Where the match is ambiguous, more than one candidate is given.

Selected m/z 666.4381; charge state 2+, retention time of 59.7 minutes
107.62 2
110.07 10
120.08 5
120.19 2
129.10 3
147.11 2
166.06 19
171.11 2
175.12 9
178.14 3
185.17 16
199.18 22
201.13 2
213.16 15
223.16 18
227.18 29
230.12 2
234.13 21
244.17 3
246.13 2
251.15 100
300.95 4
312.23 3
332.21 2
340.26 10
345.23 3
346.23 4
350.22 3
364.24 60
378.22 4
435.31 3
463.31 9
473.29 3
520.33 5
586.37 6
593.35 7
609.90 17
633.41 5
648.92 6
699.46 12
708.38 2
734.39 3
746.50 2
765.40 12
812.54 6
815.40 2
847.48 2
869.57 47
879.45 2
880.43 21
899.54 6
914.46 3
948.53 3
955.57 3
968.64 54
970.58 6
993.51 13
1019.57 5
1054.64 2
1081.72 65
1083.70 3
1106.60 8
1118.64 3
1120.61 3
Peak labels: immonium H at 110.07, internal GI at 171.11, y1 at 175.12, internal IL-CO at 199.18, a2 at 223.16, internal IL at 227.18, b2 at 251.15, internal ILL at 340.26, y3 at 345.23, b3-H2O at 346.23, internal HLV at 350.22, b3 at 364.24, a4 at 435.31, b4 at 463.31, y4 at 473.29, b5 at 520.33, y5 at 586.37, y11^2 at 609.90, b6 at 633.41, y6 at 699.46, b7 at 746.50, y7 at 812.54, y8 at 869.57, y9 at 968.64, y10 at 1081.72
Suggested sequence: LHLVGILLQGLR
Chance of being right: 99%
PTMs: none
Formula: C62H110N18O14
Calculated monoisotopic mass: 1330.8449 Da
Share of listed intensity explained: 69%
Backbone bonds with an ion: 10 of 11
Residues the ladder does not order: G10-L11
Apparently also in the isolation window: VIVATLM(ox)DLIAR/2 at m/z 665.90, with b2 at 213.16, b3 at 312.23, y6 at 734.39, y7 at 847.48, y8 at 948.53, y9 at 1019.57, y10 at 1118.64

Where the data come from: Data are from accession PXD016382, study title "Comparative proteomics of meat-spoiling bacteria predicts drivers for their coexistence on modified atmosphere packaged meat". The sample: material: bacterial cells; medium: meat simulation medium; time: exponential growth phase. Protease for the digest: trypsin. Which instrument and fragmentation? Q Exactive HF-X and HCD.